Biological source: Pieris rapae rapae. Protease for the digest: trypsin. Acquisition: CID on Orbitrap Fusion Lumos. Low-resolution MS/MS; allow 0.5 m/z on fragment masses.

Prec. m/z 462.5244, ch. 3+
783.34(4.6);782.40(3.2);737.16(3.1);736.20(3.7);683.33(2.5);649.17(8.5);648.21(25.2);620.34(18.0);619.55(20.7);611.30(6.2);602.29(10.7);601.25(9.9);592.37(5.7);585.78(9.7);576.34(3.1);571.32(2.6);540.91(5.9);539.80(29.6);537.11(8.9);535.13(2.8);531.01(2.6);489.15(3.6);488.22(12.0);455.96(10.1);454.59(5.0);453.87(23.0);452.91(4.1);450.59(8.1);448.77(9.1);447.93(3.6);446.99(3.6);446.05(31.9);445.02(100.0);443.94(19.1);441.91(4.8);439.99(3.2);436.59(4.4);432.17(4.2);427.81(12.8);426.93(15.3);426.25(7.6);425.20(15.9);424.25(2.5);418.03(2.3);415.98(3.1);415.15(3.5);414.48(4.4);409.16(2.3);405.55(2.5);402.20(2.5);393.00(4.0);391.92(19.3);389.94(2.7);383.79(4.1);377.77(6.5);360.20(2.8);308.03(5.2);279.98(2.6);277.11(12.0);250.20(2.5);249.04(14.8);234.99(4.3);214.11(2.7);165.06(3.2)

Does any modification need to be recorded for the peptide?
Yes, record carbamidomethylation on C2 and carbamidomethylation on C6.

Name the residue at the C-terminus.
Lysine, K.

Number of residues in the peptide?
Number of residues: 10.

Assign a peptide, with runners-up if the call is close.
FC[Carbamidomethyl]NDLC[Carbamidomethyl]EYHK, probability 99%

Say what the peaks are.
b2+ (308.03), y6++ (425.20), b4+ (537.11), y8++ (539.80), y4+ (576.34), y5+ (736.20)

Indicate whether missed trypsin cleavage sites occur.
Missed sites: 0.

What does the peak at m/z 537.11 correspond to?
The peak at m/z 537.11 comes from b4+, that is, the first 4 residues (FCND), charge 1+.